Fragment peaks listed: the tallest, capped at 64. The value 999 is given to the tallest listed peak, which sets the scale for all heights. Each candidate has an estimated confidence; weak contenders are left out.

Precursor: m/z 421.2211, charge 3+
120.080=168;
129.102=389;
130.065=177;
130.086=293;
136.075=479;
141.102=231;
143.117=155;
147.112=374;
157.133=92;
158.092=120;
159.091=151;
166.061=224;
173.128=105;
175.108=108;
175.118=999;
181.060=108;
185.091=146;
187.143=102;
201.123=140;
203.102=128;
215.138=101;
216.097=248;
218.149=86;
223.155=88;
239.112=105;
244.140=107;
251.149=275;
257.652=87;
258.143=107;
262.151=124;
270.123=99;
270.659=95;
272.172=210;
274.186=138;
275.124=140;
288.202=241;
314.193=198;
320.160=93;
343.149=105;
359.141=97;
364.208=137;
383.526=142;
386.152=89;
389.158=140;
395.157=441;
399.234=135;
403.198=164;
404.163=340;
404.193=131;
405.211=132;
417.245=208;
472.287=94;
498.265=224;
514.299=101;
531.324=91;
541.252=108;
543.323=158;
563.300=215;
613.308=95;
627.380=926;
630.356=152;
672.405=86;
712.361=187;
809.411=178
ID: IHTTPD(-h2o)TPEIR
Chance of being right: 60%
Not ruled out: IHTTPDT(-h2o)PEIR 25%
Taxon: Mus musculus
Labelled peaks, assuming the first: y1 175.12, y2 288.20, y3 417.25, y4 514.30, y4(2+) 257.65, y6 712.36, y7 809.41, y7(2+) 405.21, y10(3+) 383.53, b2 251.15, y1-NH3 158.09, y3-H2O 399.23, a2 223.16

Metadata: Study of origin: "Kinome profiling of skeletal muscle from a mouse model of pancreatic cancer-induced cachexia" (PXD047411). The sample was prepared from Mus musculus. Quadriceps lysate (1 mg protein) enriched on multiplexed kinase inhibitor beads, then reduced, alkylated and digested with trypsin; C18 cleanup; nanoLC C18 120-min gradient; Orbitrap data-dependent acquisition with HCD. Sample conditions: strain: C57BL/6J; material: quadriceps muscle; extract: multiplexed kinase inhibitor bead enrichment. Protein digestion was performed with trypsin. MS/MS on Q Exactive HF, fragmentation by HCD.